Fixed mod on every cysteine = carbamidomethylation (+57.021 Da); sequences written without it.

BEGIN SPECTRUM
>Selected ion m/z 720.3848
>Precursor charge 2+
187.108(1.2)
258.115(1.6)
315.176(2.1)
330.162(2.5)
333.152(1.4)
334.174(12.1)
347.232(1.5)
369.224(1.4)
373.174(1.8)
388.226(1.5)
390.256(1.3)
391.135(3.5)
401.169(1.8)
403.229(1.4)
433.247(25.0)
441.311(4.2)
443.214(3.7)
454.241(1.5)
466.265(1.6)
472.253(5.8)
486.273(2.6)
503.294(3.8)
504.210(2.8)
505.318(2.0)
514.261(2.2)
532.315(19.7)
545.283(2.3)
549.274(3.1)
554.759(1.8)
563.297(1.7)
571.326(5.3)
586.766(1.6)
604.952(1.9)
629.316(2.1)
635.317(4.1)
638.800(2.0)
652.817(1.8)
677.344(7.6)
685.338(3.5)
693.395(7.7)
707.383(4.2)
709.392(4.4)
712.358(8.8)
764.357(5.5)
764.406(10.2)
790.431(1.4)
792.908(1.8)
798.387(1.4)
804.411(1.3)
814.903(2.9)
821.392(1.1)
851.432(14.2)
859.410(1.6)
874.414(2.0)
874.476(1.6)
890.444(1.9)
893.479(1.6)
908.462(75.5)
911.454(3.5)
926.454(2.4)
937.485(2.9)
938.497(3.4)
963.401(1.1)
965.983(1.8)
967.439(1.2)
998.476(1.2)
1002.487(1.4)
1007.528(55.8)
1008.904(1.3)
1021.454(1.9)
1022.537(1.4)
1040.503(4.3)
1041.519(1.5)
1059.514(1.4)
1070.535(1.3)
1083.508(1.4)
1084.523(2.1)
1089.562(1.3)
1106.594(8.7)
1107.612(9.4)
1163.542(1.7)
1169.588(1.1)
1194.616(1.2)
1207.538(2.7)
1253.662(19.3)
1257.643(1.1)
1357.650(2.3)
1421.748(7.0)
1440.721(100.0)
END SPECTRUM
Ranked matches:
* SVFVVGSGGFGGK[hydroxyisobutyryl]R, probability 0.90
Mods: hydroxyisobutyrylation on K13
Precursor mass error: -1.3 ppm
Explained intensity: 49%
Bond coverage: 8 of 13
Protein: Peroxisomal multifunctional enzyme type 2 (Hsd17b4, P51660)
Location: 459-472
Observed mass: 1438.755 Da
Peptide ends: one end was not made by the enzyme
Explained peaks:
ion	m/z
b2	187.108
b3	334.174
b4	433.247
y4-NH3	486.273
y4	503.294
b5	532.315
y11-NH3++	545.283
b6-H2O	571.326
y6	707.383
y7	764.406
y8	851.432
y9-H2O	890.444
y9	908.462
b10	937.485
y10	1007.528
y11-NH3	1089.562
y11	1106.594
y12	1253.662

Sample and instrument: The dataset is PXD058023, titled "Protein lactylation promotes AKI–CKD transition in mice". Material from Mus musculus was analysed. Experimental condition: material: kidney. Protease for the digest: trypsin. Acquisition was done on timsTOF Pro. The software merged each recognised isotope cluster into one peak at charge 1.